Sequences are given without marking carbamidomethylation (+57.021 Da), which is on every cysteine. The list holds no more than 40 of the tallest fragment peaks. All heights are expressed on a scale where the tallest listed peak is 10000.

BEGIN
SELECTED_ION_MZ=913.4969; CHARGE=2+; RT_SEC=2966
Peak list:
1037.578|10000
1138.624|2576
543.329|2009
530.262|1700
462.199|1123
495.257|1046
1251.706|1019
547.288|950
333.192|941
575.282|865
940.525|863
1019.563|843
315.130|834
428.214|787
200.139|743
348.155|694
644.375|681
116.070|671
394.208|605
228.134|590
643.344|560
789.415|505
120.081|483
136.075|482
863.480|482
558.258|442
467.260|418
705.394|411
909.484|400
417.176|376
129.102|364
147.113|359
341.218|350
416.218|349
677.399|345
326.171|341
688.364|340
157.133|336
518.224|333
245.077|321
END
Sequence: FGE(me)NILTPPAQTPLWK (confidence 0.85) / other (confidence 0.15)
Calculated monoisotopic mass: 1824.9774 Da; Precursor mass error: +1.0 ppm; Intensity explained: 80%; Measured neutral mass: 1824.979 Da; Residues whose order the peaks leave open: F1-E3, P9-Q11, P13-L14
Explained peaks:
- immonium F, 120.081
- y1-H2O, 129.102
- y1, 147.113
- internal NI-CO, 200.139
- internal NI, 228.134
- internal GE(me)N, 315.130
- y2, 333.192
- internal NIL, 341.218
- b3, 348.155
- internal PPAQ, 394.208
- internal GE(me)NI, 428.214
- b4, 462.199
- internal PPAQT, 495.257
- y4, 543.329
- a5, 547.288
- b5-NH3, 558.258
- b5, 575.282
- y5, 644.375
- b6, 688.364
- b7, 789.415
- y8, 940.525
- y9-H2O, 1019.563
- y9, 1037.578
- y10, 1138.624
- y11, 1251.706

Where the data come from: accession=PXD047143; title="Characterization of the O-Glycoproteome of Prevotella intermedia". Organism of origin: Prevotella intermedia ATCC 25611 = DSM 20706. Experimental condition: strain: ATCC 25611. Protein digestion was performed with trypsin. The mass spectrometer was Orbitrap Fusion Lumos.